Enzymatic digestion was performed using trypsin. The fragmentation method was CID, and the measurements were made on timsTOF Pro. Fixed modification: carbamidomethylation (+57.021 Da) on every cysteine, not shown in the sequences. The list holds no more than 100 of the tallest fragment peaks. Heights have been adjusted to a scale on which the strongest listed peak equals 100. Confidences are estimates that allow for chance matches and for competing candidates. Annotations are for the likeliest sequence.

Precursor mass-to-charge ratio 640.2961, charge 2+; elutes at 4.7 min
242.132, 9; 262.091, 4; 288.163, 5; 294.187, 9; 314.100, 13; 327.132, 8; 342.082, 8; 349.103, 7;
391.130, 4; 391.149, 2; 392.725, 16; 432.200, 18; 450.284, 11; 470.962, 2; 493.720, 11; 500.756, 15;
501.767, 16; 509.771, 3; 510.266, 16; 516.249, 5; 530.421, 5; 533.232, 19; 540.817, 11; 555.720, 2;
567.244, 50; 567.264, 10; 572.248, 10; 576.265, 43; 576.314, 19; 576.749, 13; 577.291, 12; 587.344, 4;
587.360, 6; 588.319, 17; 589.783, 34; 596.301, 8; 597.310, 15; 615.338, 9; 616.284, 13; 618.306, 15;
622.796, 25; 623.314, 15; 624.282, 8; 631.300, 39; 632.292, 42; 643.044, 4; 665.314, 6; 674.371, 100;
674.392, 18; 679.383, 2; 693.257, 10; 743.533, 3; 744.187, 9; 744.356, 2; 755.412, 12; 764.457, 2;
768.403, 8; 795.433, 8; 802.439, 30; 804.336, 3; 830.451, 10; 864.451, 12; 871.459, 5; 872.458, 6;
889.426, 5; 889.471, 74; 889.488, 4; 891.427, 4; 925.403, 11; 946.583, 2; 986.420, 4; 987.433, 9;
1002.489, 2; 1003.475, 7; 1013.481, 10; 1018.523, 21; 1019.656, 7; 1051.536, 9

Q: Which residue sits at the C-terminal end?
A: K (lysine).

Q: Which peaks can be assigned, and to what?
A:
b2	262.09
y2	294.19
b3	391.13
y6-H2O²⁺	392.73
y3	450.28
b8²⁺	493.72
y8-H2O²⁺	500.76
y8²⁺	509.77
b9²⁺	567.24
y4	587.34
y9²⁺	589.78
precursor-H2O²⁺	631.30
y5	674.37
b6	693.26
y6	802.44
y7-H2O	871.46
y7-NH3	872.46
y7	889.47
b8	986.42
y8	1018.52

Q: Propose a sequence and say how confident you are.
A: TCESQSHRFK (99%)

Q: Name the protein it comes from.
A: Defensin-like protein 2 (PDF2.2, Q39182), residues 32 to 41.

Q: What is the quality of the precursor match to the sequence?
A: We calculate m/z 640.2960, so the error is +0.1 ppm.

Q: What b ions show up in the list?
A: b2, b3, b6, b8 and b9.